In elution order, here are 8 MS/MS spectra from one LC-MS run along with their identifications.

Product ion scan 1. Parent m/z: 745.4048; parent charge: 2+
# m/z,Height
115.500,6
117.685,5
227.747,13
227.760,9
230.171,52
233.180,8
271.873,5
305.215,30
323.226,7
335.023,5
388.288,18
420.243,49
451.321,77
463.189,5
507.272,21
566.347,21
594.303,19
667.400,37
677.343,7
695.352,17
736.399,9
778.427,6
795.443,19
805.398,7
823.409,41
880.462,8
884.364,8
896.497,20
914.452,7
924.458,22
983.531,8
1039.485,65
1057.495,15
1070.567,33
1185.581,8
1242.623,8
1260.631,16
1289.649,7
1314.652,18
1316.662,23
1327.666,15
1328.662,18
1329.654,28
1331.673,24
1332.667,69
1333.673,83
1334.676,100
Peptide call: [TMTpro]-DSSTQTDK[TMTpro]
Assignment confidence: 0.99
Fragment annotation: intact tag 305.215, b1 420.243, y1 451.321, b2 507.272, y2 566.347, b3 594.303, y3 667.400, b4-H2O 677.343, b4 695.352, precursor-H2O²⁺ 736.399, y4-NH3 778.427, y4 795.443, b5-H2O 805.398, b5 823.409, y5 896.497, b6 924.458, y6 983.531, b7 1039.485, y7 1070.567

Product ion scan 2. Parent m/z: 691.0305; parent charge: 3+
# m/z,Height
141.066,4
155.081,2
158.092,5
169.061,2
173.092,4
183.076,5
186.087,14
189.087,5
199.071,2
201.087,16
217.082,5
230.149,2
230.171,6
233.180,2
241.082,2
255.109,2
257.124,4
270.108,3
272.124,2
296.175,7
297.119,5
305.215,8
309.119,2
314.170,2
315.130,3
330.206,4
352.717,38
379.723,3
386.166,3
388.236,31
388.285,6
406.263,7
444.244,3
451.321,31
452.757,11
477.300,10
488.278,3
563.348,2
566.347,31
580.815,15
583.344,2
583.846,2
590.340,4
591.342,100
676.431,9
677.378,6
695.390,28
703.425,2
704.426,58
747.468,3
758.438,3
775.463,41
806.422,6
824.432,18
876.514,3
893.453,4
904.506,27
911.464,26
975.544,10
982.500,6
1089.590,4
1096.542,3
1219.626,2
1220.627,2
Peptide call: [TMTpro]-TANLAEANASEEDK[TMTpro]
Assignment confidence: 0.99
Fragment annotation: internal-AN-CO 158.092, internal-AE-CO 173.092, internal-AE-H2O 183.076, internal-AN 186.087, internal-SE-CO 189.087, internal-SE-H2O 199.071, internal-AE 201.087, internal-SE 217.082, internal-ANA 257.124, internal-AEA 272.124, internal-EAN-H2O 297.119, intact tag 305.215, internal-LAE 314.170, internal-EAN 315.130, internal-AEAN 386.166, b1 406.263, y1 451.321, b2 477.300, a3 563.348, y2 566.347, b3 591.342, a4 676.431, y3-H2O 677.378, y3 695.390, b4 704.426, a5 747.468, b5-NH3 758.438, b5 775.463, y4-H2O 806.422, y4 824.432, a6 876.514, y5-H2O 893.453, b6 904.506, y5 911.464, b7 975.544, y6 982.500, b8 1089.590, y7 1096.542

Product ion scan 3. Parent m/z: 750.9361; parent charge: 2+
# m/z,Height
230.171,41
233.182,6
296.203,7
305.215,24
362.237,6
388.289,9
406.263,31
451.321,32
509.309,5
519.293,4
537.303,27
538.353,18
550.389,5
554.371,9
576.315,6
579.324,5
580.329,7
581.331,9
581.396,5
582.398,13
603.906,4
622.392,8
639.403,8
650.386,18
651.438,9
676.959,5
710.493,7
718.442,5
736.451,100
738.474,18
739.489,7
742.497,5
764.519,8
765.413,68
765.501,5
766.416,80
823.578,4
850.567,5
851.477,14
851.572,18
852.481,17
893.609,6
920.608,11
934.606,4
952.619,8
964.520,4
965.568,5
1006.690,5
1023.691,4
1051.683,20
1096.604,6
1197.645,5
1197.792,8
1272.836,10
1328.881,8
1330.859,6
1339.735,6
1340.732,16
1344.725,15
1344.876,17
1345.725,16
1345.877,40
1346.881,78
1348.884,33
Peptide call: [TMTpro]-TMIDPTSK[TMTpro]
Assignment confidence: 0.99
Fragment annotation: intact tag 305.215, b1 406.263, y1 451.321, a2 509.309, b2-H2O 519.293, b2 537.303, y2 538.353, a3 622.392, y3 639.403, b3 650.386, y4-H2O 718.442, y4 736.451, b4 765.413, y5 851.477

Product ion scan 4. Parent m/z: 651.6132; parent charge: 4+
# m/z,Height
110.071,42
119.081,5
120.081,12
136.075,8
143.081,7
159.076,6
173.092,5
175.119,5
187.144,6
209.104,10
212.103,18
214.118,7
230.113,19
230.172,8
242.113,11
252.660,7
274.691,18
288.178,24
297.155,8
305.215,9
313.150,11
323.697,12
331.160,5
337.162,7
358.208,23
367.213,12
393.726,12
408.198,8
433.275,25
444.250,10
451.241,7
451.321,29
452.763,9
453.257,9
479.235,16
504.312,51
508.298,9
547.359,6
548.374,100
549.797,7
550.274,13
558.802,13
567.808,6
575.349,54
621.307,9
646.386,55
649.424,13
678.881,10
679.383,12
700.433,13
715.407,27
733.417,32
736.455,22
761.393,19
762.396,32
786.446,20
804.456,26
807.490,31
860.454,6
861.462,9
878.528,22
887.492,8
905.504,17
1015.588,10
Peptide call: [TMTpro]-QAAASATQTIAAAQHAASTPK[TMTpro]
Assignment confidence: 0.99
Fragment annotation: immonium H 110.071, internal-AA 143.081, internal-AS 159.076, internal-AT 173.092, internal-HA 209.104, internal-TQ-H2O 212.103, internal-AAA 214.118, internal-TQ 230.113, y2²⁺ 274.691, intact tag 305.215, internal-TQT-H2O 313.150, internal-TQT 331.160, internal-AQH 337.162, internal-AAQH 408.198, b1 433.275, internal-TQTI 444.250, y1 451.321, b2 504.312, y7²⁺ 508.298, a3 547.359, y2 548.374, b3 575.349, b4 646.386, y3 649.424, y11²⁺ 678.881, y11²⁺ 13C 679.383, b5-H2O 715.407, b5 733.417, y4 736.455, b6-H2O 786.446, b6 804.456, y5 807.490, y6 878.528, b7-H2O 887.492, b7 905.504, y7 1015.588

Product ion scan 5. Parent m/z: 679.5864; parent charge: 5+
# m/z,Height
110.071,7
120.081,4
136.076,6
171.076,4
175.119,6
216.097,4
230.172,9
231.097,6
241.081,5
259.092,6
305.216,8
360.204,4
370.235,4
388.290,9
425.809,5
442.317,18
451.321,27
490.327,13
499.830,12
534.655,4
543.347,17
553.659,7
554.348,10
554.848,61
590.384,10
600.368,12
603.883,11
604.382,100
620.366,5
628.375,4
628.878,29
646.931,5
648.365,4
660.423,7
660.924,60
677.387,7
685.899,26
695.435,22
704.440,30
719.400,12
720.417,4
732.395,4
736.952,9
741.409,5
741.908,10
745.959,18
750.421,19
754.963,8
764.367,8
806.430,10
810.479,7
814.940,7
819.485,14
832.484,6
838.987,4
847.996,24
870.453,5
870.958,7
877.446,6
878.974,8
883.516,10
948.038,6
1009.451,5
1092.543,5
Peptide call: [TMTpro]-K[TMTpro]LEEVLSTEGAEENGNSDK[TMTpro]K[TMTpro]
Assignment confidence: 0.99
Fragment annotation: internal-TE 231.097, internal-EE-H2O 241.081, internal-EE 259.092, intact tag 305.216, b2²⁺ 425.809, y2²⁺ 442.317, y1 451.321, b3²⁺ 490.327, y3²⁺ 499.830, y4²⁺ 543.347, b4²⁺ 554.848, y5²⁺ 600.368, b5²⁺ 604.382, y6-NH3²⁺ 620.366, y6²⁺ 628.878, b6²⁺ 660.924, y7-NH3²⁺ 677.387, y7²⁺ 685.899, b7-H2O²⁺ 695.435, b7²⁺ 704.440, y8-H2O²⁺ 741.409, y8-NH3²⁺ 741.908, b8-H2O²⁺ 745.959, y8²⁺ 750.421, b8²⁺ 754.963, y9-NH3²⁺ 806.430, b9-H2O²⁺ 810.479, y9²⁺ 814.940, b9²⁺ 819.485, b10-H2O²⁺ 838.987, b10²⁺ 847.996, y11-NH3²⁺ 870.453, y11-NH3²⁺ 13C 870.958, y11²⁺ 878.974, b11²⁺ 883.516, b12²⁺ 948.038

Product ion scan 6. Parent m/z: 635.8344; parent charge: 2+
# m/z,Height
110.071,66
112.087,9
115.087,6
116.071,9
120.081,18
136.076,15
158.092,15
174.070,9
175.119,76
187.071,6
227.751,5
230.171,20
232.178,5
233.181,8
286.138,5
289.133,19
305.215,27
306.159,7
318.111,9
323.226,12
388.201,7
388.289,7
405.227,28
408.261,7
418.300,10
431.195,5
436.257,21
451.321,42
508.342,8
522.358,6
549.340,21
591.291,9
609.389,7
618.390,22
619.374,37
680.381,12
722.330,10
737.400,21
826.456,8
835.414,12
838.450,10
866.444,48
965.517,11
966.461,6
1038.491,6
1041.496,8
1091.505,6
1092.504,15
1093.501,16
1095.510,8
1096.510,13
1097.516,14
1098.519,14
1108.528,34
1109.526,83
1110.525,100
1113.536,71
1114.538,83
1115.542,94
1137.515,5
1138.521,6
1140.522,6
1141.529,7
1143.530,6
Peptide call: [TMTpro]-MLMGEVMR
Assignment confidence: 0.99
Fragment annotation: immonium R-NH3 112.087, y1-NH3 158.092, y1 175.119, internal-GEV 286.138, y2-NH3 289.133, intact tag 305.215, y2 306.159, internal-MGE 318.111, y3-NH3 388.201, y3 405.227, a1 408.261, internal-LMGE 431.195, b1 436.257, b2 549.340, y5 591.291, b3 680.381, y6 722.330, b4 737.400, y7 835.414, a5 838.450, b5 866.444, b6 965.517

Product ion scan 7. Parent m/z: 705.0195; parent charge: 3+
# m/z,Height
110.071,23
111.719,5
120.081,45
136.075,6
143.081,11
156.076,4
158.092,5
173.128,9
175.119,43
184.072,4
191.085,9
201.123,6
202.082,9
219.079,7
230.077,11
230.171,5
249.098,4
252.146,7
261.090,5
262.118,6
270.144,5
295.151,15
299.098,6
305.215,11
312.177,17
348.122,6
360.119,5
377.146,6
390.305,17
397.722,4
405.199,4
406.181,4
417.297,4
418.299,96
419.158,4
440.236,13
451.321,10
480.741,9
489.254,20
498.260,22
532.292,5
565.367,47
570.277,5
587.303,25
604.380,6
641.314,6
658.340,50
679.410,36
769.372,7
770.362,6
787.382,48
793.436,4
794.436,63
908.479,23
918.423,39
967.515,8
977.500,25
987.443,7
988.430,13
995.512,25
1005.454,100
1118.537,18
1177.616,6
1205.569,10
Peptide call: [TMTpro]-IFNDNSLSMEAFQHR
Assignment confidence: 0.99
Fragment annotation: immonium H 110.071, immonium F 120.081, y1-NH3 158.092, internal-SL-CO 173.128, y1 175.119, internal-NS-H2O 184.072, internal-SM-CO 191.085, internal-SL 201.123, internal-NS 202.082, internal-SM 219.079, internal-ND 230.077, internal-ME 261.090, internal-FN 262.118, y2-NH3 295.151, intact tag 305.215, y2 312.177, internal-SME 348.122, internal-FND 377.146, a1 390.305, b1 418.299, internal-SMEA 419.158, y3 440.236, b2 565.367, y4-NH3 570.277, y4 587.303, y5-NH3 641.314, y5 658.340, b3 679.410, y6-H2O 769.372, y6-NH3 770.362, y6 787.382, b4 794.436, b5 908.479, y7 918.423, a6 967.515, b6-H2O 977.500, y8-H2O 987.443, y8-NH3 988.430, b6 995.512, y8 1005.454, y9 1118.537, b8-H2O 1177.616, y10 1205.569

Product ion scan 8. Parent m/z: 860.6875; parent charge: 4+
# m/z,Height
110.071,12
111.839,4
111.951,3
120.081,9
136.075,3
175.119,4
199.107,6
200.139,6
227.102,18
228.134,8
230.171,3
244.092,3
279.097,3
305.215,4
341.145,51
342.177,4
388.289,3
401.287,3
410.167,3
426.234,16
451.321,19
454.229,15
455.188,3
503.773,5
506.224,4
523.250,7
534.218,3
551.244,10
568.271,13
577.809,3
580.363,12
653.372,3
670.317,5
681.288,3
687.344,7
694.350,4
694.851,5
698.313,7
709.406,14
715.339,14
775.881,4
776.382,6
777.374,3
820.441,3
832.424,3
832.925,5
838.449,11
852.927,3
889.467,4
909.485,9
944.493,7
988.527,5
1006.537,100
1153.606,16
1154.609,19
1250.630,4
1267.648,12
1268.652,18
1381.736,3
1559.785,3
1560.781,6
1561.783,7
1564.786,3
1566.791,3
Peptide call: [TMTpro]-TYTETVNHHYLLFQDTDLGSFHDLLR
Assignment confidence: 0.90
Fragment annotation: immonium H 110.071, immonium F 120.081, immonium Y 136.075, y1 175.119, intact tag 305.215, y3 401.287, y5 653.372, b9²⁺ 694.350, b9²⁺ 13C 694.851, b10²⁺ 775.881, y19³⁺ 776.382, b11²⁺ 832.424, b11²⁺ 13C 832.925, y8 944.493, b8 1250.630

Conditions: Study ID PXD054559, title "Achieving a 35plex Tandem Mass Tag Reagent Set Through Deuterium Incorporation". Source species: Homo sapiens. The sample was digested using trypsin. Fragmentation used: HCD.